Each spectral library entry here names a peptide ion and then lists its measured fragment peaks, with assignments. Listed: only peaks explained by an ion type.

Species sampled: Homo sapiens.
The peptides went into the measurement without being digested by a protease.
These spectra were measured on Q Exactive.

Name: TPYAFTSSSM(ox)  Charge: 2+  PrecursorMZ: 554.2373
m_z 120.0787, rel_int 17, ion immonium F
m_z 136.0757, rel_int 16, ion immonium Y
m_z 166.0533, rel_int 100, ion y1
m_z 171.1129, rel_int 8, ion a2
m_z 189.0866, rel_int 11, ion y2-CH4SO
m_z 199.1073, rel_int 12, ion b2
m_z 235.0744, rel_int 11, ion y2-H2O
m_z 253.0853, rel_int 46, ion y2
m_z 332.1612, rel_int 17, ion int. PYA
m_z 340.1173, rel_int 5, ion y3
m_z 362.1714, rel_int 15, ion b3
m_z 433.2075, rel_int 26, ion b4
m_z 479.2280, rel_int 8, ion int. PYAF
m_z 552.2815, rel_int 7, ion a5
m_z 562.2671, rel_int 19, ion b5-H2O
m_z 580.2761, rel_int 22, ion b5
m_z 663.3135, rel_int 13, ion b6-H2O
m_z 681.3253, rel_int 7, ion b6
m_z 750.3446, rel_int 9, ion b7-H2O
m_z 837.3802, rel_int 7, ion b8-H2O
Probability correct: 99%

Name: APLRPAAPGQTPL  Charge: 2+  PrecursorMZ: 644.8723
m_z 199.1075, rel_int 2, ion int. TP
m_z 229.1548, rel_int 90, ion y2
m_z 283.1406, rel_int 6, ion int. PGQ
m_z 330.2021, rel_int 13, ion y3
m_z 384.1877, rel_int 7, ion int. PGQT
m_z 438.2823, rel_int 7, ion b4
m_z 594.3227, rel_int 4, ion y6-H2O
m_z 606.3749, rel_int 7, ion b6
m_z 612.3354, rel_int 10, ion y6
m_z 649.4147, rel_int 9, ion a7
m_z 677.4094, rel_int 47, ion b7
m_z 831.4816, rel_int 10, ion b9
m_z 931.5449, rel_int 11, ion a10
m_z 959.5408, rel_int 38, ion b10
m_z 989.5581, rel_int 4, ion y10-H2O
m_z 1032.5979, rel_int 52, ion a11
m_z 1042.5845, rel_int 20, ion b11-H2O
m_z 1060.5890, rel_int 100, ion b11
Probability correct: 99%

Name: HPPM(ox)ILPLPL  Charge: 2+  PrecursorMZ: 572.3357
m_z 211.1437, rel_int 1, ion y2-H2O
m_z 229.1543, rel_int 100, ion y2
m_z 235.1185, rel_int 3, ion b2
m_z 314.1608, rel_int 2, ion b3-H2O
m_z 358.1792, rel_int 1, ion int. PM(ox)I
m_z 439.2915, rel_int 1, ion y4
m_z 455.2314, rel_int 3, ion int. PPM(ox)I
m_z 471.2634, rel_int 2, ion int. PM(ox)IL
m_z 479.2073, rel_int 2, ion b4
m_z 564.2969, rel_int 2, ion a5
m_z 568.3160, rel_int 11, ion int. PPM(ox)IL
m_z 574.2807, rel_int 1, ion b5-H2O
m_z 592.2899, rel_int 13, ion b5
m_z 641.3762, rel_int 5, ion b6-CH4SO
m_z 665.3693, rel_int 1, ion int. PPM(ox)ILP
m_z 677.3784, rel_int 4, ion a6
m_z 681.3998, rel_int 3, ion int. PM(ox)ILPL
m_z 687.3625, rel_int 4, ion b6-H2O
m_z 705.3744, rel_int 34, ion b6
m_z 738.4294, rel_int 1, ion b7-CH4SO
m_z 802.4265, rel_int 8, ion b7
m_z 851.5103, rel_int 26, ion b8-CH4SO
m_z 887.5143, rel_int 16, ion a8
m_z 897.5005, rel_int 13, ion b8-H2O
m_z 915.5115, rel_int 55, ion b8
Probability correct: 99%